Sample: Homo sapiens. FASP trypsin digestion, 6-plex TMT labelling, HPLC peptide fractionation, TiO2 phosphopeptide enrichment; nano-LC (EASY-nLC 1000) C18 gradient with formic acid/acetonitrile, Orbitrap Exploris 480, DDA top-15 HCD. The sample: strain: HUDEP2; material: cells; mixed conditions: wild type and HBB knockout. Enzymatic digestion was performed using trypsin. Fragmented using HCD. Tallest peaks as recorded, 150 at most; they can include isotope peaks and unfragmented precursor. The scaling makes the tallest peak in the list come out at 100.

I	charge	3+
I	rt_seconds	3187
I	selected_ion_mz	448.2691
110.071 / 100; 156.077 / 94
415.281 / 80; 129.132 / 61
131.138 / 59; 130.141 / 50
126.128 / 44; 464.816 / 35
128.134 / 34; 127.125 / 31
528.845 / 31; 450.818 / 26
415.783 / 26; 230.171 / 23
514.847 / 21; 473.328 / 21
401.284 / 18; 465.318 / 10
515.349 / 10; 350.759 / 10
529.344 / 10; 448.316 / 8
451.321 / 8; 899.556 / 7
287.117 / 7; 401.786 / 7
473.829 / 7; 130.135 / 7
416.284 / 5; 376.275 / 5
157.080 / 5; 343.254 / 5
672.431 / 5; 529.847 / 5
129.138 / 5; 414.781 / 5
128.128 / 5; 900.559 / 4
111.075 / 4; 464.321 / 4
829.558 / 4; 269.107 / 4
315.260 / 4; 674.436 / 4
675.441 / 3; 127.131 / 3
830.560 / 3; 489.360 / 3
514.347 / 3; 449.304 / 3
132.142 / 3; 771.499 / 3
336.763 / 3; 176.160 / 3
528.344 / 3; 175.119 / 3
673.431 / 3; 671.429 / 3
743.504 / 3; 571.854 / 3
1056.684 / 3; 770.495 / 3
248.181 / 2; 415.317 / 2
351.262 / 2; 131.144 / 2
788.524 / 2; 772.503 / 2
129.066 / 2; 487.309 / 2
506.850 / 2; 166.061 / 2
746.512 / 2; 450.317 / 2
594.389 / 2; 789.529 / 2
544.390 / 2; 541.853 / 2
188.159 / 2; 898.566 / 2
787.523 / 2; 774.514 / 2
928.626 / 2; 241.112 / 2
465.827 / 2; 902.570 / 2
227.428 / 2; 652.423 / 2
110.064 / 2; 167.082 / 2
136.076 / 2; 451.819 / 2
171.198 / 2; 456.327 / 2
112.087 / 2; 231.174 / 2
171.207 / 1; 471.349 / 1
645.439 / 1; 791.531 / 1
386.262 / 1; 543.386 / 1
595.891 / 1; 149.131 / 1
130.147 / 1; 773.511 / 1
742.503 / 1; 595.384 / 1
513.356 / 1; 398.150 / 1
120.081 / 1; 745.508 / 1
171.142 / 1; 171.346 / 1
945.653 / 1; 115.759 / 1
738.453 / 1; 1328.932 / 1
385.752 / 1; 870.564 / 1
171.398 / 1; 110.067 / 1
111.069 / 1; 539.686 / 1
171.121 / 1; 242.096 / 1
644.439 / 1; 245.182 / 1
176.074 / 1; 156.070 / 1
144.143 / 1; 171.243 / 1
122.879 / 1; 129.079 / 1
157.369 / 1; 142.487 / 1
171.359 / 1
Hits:
1. (+229.16)-LK(+229.16)EVQMH, probability 0.95
Modified residues: a TMT 6/10/11-plex tag on the N-terminus and a TMT 6/10/11-plex tag on K2
Molecular formula: C54[13C]8H105N13[15N]2O15S
Bond coverage: 6 of 6
Protein: Leucine-rich PPR motif-containing protein, mitochondrial (LRPPRC, P42704)
Residues: 397-403
Termini: one end was not made by the enzyme
Stretches of unproven order: none
Peak identities: 156.077 -> y(1); 287.117 -> y(2); 343.254 -> b(1); 350.759 -> b(2)++; 829.558 -> b(3); 415.281 -> b(3)++; 928.626 -> b(4); 464.816 -> b(4)++; 1056.684 -> b(5); 528.845 -> b(5)++; 269.107 -> y(2)-H2O; 398.150 -> y(3)-NH3; 315.260 -> a(1); 487.309 -> internal K(+229.16)E; 110.071 -> H immonium; 230.171 -> cleaved tag; 126.128 -> reporter; 127.125 -> reporter; 127.131 -> reporter; 128.128 -> reporter; 128.134 -> reporter; 129.132 -> reporter; 129.138 -> reporter; 130.135 -> reporter; 130.141 -> reporter; 130.147 -> reporter; 131.138 -> reporter; 131.144 -> reporter; 111.075 -> H immonium iso1; 132.142 -> reporter iso1; 157.080 -> y(1) iso1; 231.174 -> cleaved tag iso1; 351.262 -> b(2)++ iso1; 415.783 -> b(3)++ iso1; 416.284 -> b(3)++ iso2; 465.318 -> b(4)++ iso1; 529.344 -> b(5)++ iso1; 529.847 -> b(5)++ iso2; 830.560 -> b(3) iso1